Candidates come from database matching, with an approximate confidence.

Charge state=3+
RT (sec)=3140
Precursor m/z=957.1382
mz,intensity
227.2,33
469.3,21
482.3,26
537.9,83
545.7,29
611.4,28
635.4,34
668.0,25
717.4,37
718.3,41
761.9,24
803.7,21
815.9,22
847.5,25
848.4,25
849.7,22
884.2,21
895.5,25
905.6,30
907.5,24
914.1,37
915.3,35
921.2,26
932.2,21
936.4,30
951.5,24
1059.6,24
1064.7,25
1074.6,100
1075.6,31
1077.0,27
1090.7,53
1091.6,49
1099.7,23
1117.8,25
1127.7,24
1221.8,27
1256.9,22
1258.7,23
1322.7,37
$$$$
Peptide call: YKELTPDLVIM(ox)DITM(ox)PEMDGVTAVR
Estimated confidence: 0.85
Modified residues: oxidation on M11 and oxidation on M15
Molecular formula: C124H205N29O42S3
Theoretical neutral mass: 2868.3959 Da
Precursor error: -1.1 ppm
Share of listed intensity explained: 44%
Bond coverage: 9 of 24
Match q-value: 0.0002
Peak assignments:
1074.6 → y10
537.9 → y10^2
718.3 → y13^2 or b12^2
1322.7 → y12
717.4 → y7
635.4 → b5
1075.6 → y10 isotope
611.4 → y11^2
1077.0 → b18^2
848.4 → y8
847.5 → b7
1059.6 → b9
951.5 → precursor-H2O^3
815.9 → b14-H2O^2
849.7 → y15^2

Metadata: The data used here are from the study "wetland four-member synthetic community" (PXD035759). The sample: organism: Ruminiclostridium cellulolyticum + Desulfovibrio vulgaris + Methanospirillum hungatei + Methanosaeta concilii; strain: H10 + Hildenborough + JF-1 + GP6; material: cells (quad-culture cell pellet); medium: modified VM medium with 10 g/L cellulose. Digest: trypsin. Precursors were fragmented using HCD; instrument: LTQ Orbitrap Elite. Low-resolution MS/MS; allow 0.5 m/z on fragment masses.